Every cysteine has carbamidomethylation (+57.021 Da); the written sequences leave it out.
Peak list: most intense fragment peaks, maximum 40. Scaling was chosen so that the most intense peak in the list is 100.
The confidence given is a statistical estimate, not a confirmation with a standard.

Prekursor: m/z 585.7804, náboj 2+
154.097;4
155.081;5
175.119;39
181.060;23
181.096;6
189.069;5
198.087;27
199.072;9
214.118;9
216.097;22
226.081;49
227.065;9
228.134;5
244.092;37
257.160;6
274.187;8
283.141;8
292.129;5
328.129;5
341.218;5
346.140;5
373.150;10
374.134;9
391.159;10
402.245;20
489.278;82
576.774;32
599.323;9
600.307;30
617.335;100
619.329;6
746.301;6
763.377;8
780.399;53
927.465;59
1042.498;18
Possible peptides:
1. QDFYQSQVR	99%
Precursor mass error: -0.2 ppm; Matched intensity: 83%; Bond coverage: 8 of 8
Fragment ions: 175.12 = y1; 216.10 = a2; 226.08 = b2-H2O; 227.07 = b2-NH3; 228.13 = int QV; 244.09 = b2; 257.16 = y2-NH3; 274.19 = y2; 292.13 = int YQ; 373.15 = b3-H2O; 374.13 = b3-NH3; 391.16 = b3; 402.25 = y3; 489.28 = y4; 576.77 = parent-H2O++; 599.32 = y5-H2O; 600.31 = y5-NH3; 617.34 = y5; 763.38 = y6-NH3; 780.40 = y6; 927.47 = y7; 1042.50 = y8

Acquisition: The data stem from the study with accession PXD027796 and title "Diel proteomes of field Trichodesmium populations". The sample: organism: Trichodesmium; material: colonies of mixed morphology; setting: open ocean surface, subtropical Atlantic; extract: SDS protein extract, tryptic digest. Cleaved with trypsin. The peptides were measured on Q Exactive HF.